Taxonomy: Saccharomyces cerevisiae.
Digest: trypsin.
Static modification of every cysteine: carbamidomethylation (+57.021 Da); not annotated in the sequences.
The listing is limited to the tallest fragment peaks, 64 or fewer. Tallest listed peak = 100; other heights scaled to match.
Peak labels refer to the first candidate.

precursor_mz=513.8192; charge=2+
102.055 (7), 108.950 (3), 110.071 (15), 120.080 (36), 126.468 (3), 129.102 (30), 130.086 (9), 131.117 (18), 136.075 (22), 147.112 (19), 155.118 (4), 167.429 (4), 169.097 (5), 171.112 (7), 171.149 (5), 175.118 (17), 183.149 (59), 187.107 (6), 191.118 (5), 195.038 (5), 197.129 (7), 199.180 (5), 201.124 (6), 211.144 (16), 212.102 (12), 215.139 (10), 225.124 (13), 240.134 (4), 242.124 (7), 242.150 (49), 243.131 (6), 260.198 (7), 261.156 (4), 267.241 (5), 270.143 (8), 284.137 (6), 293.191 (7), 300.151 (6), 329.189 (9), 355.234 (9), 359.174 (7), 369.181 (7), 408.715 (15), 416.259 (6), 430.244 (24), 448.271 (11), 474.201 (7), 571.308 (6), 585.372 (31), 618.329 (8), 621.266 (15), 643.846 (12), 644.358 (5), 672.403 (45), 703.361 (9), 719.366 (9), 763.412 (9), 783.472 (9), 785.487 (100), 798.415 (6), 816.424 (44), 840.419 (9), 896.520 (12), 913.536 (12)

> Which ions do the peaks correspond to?
175.118 (y1); 585.372 (y5); 293.191 (y5++); 672.403 (y6); 785.487 (y7); 242.150 (b2); 355.234 (b3); 896.520 (y8-NH3); 448.271 (y8-H2O++); 225.124 (b2-NH3)

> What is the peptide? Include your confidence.
IQLSPSLIR 99%

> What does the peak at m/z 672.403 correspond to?
Ion y6 is the peak at m/z 672.403: the last 6 residues (SPSLIR), charge 1+.

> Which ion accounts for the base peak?
The ion y7 accounts for m/z 785.487: the last 7 residues (LSPSLIR), charge 1+.